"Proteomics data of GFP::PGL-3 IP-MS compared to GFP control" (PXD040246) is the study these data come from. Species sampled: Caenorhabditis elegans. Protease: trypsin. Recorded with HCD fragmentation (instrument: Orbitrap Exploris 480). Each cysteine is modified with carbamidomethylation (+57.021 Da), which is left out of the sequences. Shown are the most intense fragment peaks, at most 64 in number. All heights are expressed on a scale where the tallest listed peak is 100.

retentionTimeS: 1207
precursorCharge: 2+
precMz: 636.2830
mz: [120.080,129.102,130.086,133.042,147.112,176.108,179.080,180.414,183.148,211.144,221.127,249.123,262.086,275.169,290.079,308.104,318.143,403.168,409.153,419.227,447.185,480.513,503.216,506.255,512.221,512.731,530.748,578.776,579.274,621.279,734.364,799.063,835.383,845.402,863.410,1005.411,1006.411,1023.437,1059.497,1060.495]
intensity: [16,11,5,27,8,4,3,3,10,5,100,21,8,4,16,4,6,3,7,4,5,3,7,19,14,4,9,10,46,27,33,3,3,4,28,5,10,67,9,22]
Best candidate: TFCEIDSGSQK
Certainty: 99%
Other possibilities: none
Modifications: only the fixed ones
Molecular formula: C52H82N14O21S
Calculated mass: 1270.5500 Da
Explained intensity: 74%
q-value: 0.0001
Taxon: Caenorhabditis elegans
Measured neutral mass: 1270.551 Da
Residues the ladder does not order: T1-F2, G8-S9
Matched peaks: {"147.11": "y1", "275.17": "y2", "419.23": "y4", "506.26": "y5", "621.28": "y6", "734.36": "y7", "863.41": "y8", "1023.44": "y9", "512.22": "y9²⁺", "249.12": "b2", "409.15": "b3", "129.10": "y1-H2O", "130.09": "y1-NH3", "845.40": "y8-H2O", "1006.41": "y9-NH3", "503.22": "y9-H2O²⁺", "221.13": "a2", "262.09": "internal-CE-CO", "290.08": "internal-CE", "308.10": "internal-FC", "120.08": "immonium F", "133.04": "immonium C(cam)"}